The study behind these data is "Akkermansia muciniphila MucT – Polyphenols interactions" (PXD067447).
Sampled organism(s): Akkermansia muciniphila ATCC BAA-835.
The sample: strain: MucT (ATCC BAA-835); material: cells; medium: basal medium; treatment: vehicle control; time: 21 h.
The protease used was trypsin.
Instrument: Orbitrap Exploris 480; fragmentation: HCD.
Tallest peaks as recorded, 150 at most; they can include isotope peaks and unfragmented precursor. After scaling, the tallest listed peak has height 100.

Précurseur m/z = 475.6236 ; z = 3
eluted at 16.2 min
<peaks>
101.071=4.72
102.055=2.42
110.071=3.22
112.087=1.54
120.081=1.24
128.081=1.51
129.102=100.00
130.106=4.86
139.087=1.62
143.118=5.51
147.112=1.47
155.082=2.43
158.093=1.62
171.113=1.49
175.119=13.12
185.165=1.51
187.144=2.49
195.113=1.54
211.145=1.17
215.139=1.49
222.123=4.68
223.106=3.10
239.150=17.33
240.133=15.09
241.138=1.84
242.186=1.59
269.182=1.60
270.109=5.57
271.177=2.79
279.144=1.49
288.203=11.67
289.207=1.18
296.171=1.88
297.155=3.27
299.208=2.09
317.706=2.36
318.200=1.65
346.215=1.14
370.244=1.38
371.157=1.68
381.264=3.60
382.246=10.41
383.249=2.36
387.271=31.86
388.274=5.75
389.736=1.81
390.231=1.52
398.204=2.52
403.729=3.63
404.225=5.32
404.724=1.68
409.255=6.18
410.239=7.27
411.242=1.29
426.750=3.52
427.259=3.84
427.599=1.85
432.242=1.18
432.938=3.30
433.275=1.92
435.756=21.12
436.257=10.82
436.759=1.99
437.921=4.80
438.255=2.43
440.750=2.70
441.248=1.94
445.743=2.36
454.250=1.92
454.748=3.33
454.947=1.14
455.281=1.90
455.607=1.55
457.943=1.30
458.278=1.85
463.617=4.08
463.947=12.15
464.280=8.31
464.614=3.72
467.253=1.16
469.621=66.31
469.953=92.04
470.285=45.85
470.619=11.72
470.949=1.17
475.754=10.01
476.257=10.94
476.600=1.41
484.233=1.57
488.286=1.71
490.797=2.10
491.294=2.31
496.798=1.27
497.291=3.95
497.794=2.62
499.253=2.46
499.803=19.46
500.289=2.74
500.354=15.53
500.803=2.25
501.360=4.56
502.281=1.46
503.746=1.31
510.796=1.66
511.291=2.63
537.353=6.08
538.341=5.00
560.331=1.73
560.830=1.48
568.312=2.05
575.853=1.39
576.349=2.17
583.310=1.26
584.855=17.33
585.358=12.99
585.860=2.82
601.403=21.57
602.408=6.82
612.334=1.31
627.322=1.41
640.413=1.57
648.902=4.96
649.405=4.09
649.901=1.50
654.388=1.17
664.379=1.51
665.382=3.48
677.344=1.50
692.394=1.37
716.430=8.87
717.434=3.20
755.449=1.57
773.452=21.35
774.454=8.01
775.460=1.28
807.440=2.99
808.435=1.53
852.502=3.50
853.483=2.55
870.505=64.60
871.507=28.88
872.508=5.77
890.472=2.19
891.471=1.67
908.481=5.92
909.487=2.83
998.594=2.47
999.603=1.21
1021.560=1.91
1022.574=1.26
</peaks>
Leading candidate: QKGIKPGDTLVLR (confidence 99%)
Modifications: none
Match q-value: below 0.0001
Protein: Alpha-1,3-galactosidase B (glaB, B2UNU8)
Residues: 419-431
Organism: Akkermansia muciniphila
Precursor neutral mass: 1423.849 Da
Identified fragments: precursor-NH3^3 469.95, precursor-H2O^3 469.62, y8 870.51, precursor-NH3^3+i 470.29, y3 387.27, y8+i 871.51, y5 601.40, y7 773.45, y8^2 435.76, y9^2 499.80, b2-H2O 239.15, y11^2 584.86, y4 500.35, b2-NH3 240.13, y1 175.12, y11^2+i 585.36, precursor-NH3^3+2i 470.62, y2 288.20, y8^2+i 436.26, y6 716.43, y7+i 774.45, b4-NH3 410.24, y5+i 602.41, b4-H2O 409.26, b5-H2O 537.35, b9-NH3 908.48, y8+2i 872.51, y3+i 388.27, int. PGD 270.11, int. GI-CO 143.12, b8-NH3^2 404.23, y12^2 648.90, a1 101.07, y4+i 501.36, y12^2+i 649.41, b8-H2O^2 403.73, y8-H2O^2 426.75, b9-NH3^2 454.75, y12^3 432.94, b3-NH3 297.16, y6+i 717.43, b8-NH3 807.44, b9-NH3+i 909.49, y11^2+2i 585.86, y2-NH3 271.18, b10-NH3^2 511.29, y8-NH3 853.48, int. KPGD 398.20, int. TL-CO 187.14, y9 998.59, int. PG 155.08, b6-H2O^2 317.71, y9-NH3^2 491.29, y9-H2O^2 490.80, int. KGI 299.21, y8^2+2i 436.76, y12^3+i 433.28, b9-H2O^2 454.25, b10-NH3 1021.56, b3-H2O 296.17, b2-NH3+i 241.14, b11-H2O^2 560.33, b8-NH3^2+i 404.72, int. PGDT 371.16, b10-H2O^2 510.80, b6-NH3^2 318.20, y1-NH3 158.09, b5-H2O^2 269.18, int. IK 242.19, immonium R-NH3 112.09, y12^2+2i 649.90, int. TL 215.14, int. GI 171.11, b11-H2O^2+i 560.83, y11-H2O^2 575.85, y3-NH3 370.24, b4-NH3+i 411.24, y7+2i 775.46, int. PGDTLV 583.31, b2-H2O^2 120.08, y9+i 999.60, y2+i 289.21, precursor-NH3^3+3i 470.95, b7-H2O^2 346.22